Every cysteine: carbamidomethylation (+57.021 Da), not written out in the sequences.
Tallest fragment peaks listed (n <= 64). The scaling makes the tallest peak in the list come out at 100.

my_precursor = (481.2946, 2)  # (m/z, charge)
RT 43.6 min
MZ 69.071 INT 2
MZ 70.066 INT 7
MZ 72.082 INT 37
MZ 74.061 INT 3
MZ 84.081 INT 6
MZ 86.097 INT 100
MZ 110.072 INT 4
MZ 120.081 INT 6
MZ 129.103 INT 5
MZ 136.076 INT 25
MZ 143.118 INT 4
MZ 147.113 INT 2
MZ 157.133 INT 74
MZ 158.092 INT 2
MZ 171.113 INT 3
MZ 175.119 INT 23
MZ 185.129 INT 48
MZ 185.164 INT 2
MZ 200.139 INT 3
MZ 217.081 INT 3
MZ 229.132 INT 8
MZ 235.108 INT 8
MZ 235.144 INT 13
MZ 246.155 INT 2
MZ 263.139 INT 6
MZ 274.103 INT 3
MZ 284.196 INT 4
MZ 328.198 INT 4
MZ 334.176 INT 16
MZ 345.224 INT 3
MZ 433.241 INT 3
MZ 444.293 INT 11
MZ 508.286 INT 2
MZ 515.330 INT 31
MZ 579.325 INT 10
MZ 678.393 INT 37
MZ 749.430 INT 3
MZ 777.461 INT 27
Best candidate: AIVYAVVAR
Chance of being right: 0.99
Mods: none | Molecular formula: C45H76N12O11 | Calculated monoisotopic mass: 960.5757 Da | Mass error: -1.0 ppm | Share of listed intensity explained: 89% | Cleavages seen: 7 of 8 | Protein: Vesicle-associated membrane protein 714 (VAMP714, Q9FMR5) | Measured neutral mass: 960.575 Da | Order not shown by the fragments: A1-I2
Assigned peaks: 72.082 -> imm(V) | 86.097 -> imm(L/I) | 136.076 -> imm(Y) | 143.118 -> internal AV-CO | 157.133 -> a2 | 158.092 -> y1-NH3 | 171.113 -> internal AV | 175.119 -> y1 | 185.129 -> b2 | 229.132 -> y2-NH3 | 235.108 -> internal YA | 235.144 -> internal VY-CO | 246.155 -> y2 | 263.139 -> internal VY | 284.196 -> b3 | 328.198 -> y3-NH3 | 334.176 -> internal VYA | 345.224 -> y3 | 433.241 -> internal VYAV | 444.293 -> y4 | 515.330 -> y5 | 678.393 -> y6 | 777.461 -> y7

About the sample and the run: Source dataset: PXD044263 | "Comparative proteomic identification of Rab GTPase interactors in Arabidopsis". The biological material was derived from Arabidopsis thaliana. The study sought candidate interactors of post-Golgi Rab GTPases in Arabidopsis roots. GFP-tagged RAB-A5c, RAB-A2a and RAB-G3f were pulled down with anti-GFP beads from crosslinked microsomes, with untagged wild-type Col-0 plants as control, about three replicates per line. Interactor lists were ranked by comparing the proteomes. Experimental condition: strain: Col-0; material: roots; treatment: naphthyl acetic acid; dose: 5 µM; time: 3 days after treatment (17 days growth); medium: 0.3x Murashige and Skoog, 1% sucrose, liquid; extract: anti-GFP co-immunoprecipitation of crosslinked microsomes. Protease: trypsin. Acquisition was done on Q Exactive.